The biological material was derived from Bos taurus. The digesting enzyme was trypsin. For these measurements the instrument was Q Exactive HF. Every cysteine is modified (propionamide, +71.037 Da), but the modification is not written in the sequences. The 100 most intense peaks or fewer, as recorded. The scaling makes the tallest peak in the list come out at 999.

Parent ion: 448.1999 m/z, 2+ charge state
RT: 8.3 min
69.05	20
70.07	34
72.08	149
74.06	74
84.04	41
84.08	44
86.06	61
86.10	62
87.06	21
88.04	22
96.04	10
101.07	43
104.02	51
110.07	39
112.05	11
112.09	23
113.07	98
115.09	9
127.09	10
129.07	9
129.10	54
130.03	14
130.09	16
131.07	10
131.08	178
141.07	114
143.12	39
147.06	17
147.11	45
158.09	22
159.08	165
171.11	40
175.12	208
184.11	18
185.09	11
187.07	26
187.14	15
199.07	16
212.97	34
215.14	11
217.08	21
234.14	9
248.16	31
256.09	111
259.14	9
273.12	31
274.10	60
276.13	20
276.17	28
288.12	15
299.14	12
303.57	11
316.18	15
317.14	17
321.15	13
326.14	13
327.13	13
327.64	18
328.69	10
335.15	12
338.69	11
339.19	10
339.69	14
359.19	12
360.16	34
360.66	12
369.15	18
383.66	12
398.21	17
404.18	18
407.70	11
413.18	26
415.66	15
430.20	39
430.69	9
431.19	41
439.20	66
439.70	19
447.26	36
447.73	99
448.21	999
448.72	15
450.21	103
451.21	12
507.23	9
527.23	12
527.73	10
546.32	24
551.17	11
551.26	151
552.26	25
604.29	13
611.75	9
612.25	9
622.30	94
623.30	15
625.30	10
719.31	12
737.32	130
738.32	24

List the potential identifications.
GTDATCTR - 0.99

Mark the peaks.
175.12 y1 +R, 276.17 y2 +T, 450.21 y3 +C, 551.26 y4 +T, 276.13 y4++, 622.30 y5 +A, 737.32 y6 +D, 159.08 b2 +GT, 274.10 b3 +D, 158.09 y1-NH3, 259.14 y2-NH3, 604.29 y5-H2O, 719.31 y6-H2O, 360.16 y6-H2O++, 141.07 b2-H2O, 256.09 b3-H2O, 327.13 b4-H2O, 131.08 a2, 439.20 precursor-H2O++, 187.07 internal DA, 199.07 internal TD-H2O, 217.08 internal TD, 288.12 internal TDA, 74.06 immonium T, 88.04 immonium D, 112.09 immonium R-NH3, 360.66 y6-H2O++ isotope, 439.70 precursor-H2O++ isotope, 451.21 y3 isotope, 623.30 y5 isotope, 738.32 y6 isotope

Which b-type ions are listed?
b2 and b3.

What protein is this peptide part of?
Complement factor H (CFH, Q28085), residues 304 to 311.

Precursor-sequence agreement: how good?
The calculated m/z comes out at 448.2005, for an error of -1.4 ppm.